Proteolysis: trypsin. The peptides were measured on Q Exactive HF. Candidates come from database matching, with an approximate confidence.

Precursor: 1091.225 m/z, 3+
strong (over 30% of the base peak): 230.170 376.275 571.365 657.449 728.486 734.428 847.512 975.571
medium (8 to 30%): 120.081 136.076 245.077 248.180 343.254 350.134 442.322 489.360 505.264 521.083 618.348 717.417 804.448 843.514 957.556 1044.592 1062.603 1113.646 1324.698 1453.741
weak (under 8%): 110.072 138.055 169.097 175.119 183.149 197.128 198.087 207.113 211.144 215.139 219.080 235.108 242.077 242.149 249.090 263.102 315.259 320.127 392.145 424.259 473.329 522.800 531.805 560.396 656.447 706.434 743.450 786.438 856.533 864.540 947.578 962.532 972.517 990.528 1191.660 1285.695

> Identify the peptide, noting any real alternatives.
(tmt)-IVEYLQSFDEITAM(ox)TGDGVNDAPALK(tmt) (0.99)

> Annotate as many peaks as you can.
- 120.081: immonium F
- 136.076: immonium Y
- 169.097: int AP
- 197.128: int IT-H2O
- 207.113: int SF-CO
- 215.139: int IT
- 219.080: int AM(ox)
- 230.170: whole tag
- 235.108: int SF
- 242.149: int LQ
- 245.077: int DE
- 249.090: int M(ox)T
- 263.102: int FD
- 315.259: a1
- 320.127: int TAM(ox)
- 343.254: b1
- 350.134: int SFD
- 376.275: y1
- 392.145: int FDE
- 442.322: b2
- 489.360: y2
- 505.264: int VEYL
- 560.396: y3
- 571.365: b3
- 657.449: y4
- 706.434: a4
- 728.486: y5
- 734.428: b4
- 843.514: y6
- 847.512: b5
- 947.578: a6
- 957.556: y7
- 975.571: b6
- 1044.592: b7-H2O
- 1062.603: b7
- 1113.646: y9
- 1191.660: b8-H2O
- 1285.695: y11
- 1324.698: b9
- 1453.741: b10

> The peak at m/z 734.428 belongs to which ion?
Assignment for m/z 734.428: b4, i.e. the first 4 residues (IVEY), charge 1+.